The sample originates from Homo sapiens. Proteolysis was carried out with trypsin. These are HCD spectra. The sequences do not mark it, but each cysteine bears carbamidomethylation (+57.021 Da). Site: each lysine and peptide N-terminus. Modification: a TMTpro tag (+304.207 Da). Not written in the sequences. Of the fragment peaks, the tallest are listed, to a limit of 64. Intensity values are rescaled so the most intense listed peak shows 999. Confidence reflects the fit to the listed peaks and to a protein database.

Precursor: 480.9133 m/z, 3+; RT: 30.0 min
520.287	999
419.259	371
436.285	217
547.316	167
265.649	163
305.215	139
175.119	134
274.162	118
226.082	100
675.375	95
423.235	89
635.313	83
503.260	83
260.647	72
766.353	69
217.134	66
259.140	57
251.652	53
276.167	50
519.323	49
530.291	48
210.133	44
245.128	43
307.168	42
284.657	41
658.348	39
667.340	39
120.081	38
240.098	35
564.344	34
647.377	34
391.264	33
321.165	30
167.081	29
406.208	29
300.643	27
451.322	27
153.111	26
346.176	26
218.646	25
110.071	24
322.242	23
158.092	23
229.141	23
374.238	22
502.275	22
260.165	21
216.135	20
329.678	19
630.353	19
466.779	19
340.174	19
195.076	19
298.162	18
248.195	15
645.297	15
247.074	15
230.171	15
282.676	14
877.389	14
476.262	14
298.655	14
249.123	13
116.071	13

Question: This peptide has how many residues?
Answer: Number of residues: 9.

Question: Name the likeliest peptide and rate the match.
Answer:
* NQQMDPFTR: secure

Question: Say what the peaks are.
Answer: 120.081 (imm(F)), 158.092 (y1-NH3), 175.119 (y1), 217.134 (int. PF-CO), 245.128 (int. PF), 247.074 (int. MD), 249.123 (int. FT), 259.140 (y2-NH3), 260.647 (y4^2), 276.167 (y2), 305.215 (whole tag), 346.176 (int. PFT), 391.264 (a1), 406.208 (y3-NH3), 419.259 (b1), 423.235 (y3), 502.275 (y4-H2O), 503.260 (y4-NH3), 519.323 (a2), 520.287 (y4), 530.291 (b2-NH3), 547.316 (b2), 635.313 (y5), 647.377 (a3), 658.348 (b3-NH3), 675.375 (b3), 766.353 (y6), 877.389 (y7-NH3)

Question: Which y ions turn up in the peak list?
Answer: y1, y2, y3, y4, y5 and y6.